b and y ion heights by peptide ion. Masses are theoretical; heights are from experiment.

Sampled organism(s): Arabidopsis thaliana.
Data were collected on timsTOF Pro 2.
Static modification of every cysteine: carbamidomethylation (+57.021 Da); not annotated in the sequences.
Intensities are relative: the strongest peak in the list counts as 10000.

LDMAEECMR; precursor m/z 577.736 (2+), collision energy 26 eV
229.12(10000) [b2],
431.20(8105) [b4],
466.19(6440) [y3],
560.24(8184) [b5],
595.23(3408) [y4],
724.28(7349) [y5],
795.31(7119) [y6],
926.35(4849) [y7],
1041.38(3181) [y8]

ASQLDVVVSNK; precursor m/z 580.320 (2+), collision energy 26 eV
261.16(6016) [y2],
348.19(6641) [y3],
400.22(6953) [b4],
447.26(5938) [y4],
515.25(8203) [b5],
546.32(1953) [y5],
614.31(6016) [b6],
645.39(4766) [y6],
713.38(8125) [b7],
760.42(10000) [y7],
812.45(4453) [b8],
873.50(8281) [y8],
1001.56(6797) [y9],
1013.53(6641) [b10],
1088.59(2891) [y10]

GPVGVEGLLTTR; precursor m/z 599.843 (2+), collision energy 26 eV
254.15(9106) [b3],
490.30(6045) [y4],
539.28(9253) [b6],
603.38(7539) [y5],
660.40(7910) [y6],
709.39(6641) [b8],
789.45(7017) [y7],
888.51(10000) [y8],
945.54(7163) [y9]